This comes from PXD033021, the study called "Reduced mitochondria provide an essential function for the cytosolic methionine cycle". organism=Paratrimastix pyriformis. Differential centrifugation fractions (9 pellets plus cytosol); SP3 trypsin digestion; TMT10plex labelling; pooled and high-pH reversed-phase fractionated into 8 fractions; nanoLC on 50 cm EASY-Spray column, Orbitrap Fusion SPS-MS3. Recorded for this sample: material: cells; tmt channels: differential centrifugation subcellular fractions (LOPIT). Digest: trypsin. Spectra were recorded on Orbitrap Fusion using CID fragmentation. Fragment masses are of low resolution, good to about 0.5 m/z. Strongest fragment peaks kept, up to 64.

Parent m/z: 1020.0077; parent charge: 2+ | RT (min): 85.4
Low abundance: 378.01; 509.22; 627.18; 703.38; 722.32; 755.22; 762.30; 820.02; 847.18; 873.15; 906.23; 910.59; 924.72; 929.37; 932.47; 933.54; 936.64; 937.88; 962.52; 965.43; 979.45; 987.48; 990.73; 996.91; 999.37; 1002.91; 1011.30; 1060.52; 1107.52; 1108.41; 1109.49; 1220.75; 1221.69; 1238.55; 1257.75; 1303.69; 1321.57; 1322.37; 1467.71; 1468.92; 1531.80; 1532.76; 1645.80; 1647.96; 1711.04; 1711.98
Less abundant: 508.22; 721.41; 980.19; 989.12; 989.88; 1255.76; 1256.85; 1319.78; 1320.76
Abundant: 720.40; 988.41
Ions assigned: [(508.22, "y4"), (720.40, "y6"), (979.45, "y9"), (932.47, "b6"), (1319.78, "b11"), (1531.80, "b13"), (962.52, "y9-NH3"), (1011.30, "prec-H2O 2+"), (509.22, "y4 isotope"), (721.41, "y6 isotope"), (933.54, "b6 isotope")]
Possible identities:
1. (tmt)-VTM(ox)NQIGASGDPDLYGR: 90%
Chemical formula: C83[13C]4H140N23[15N]O30S | Error: +0.8 ppm | Share of listed intensity explained: 35% | Cleavages seen: 4 of 16 | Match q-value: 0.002 | Protein match: EGF-like domain-containing protein (PAPYR_5068, A0ABQ8UMT4) | Position in protein: 92-108 | Species: Paratrimastix pyriformis | Residues the ladder does not order: V1-I6, G7-A8, S9-D11, P12-D13, L14-R17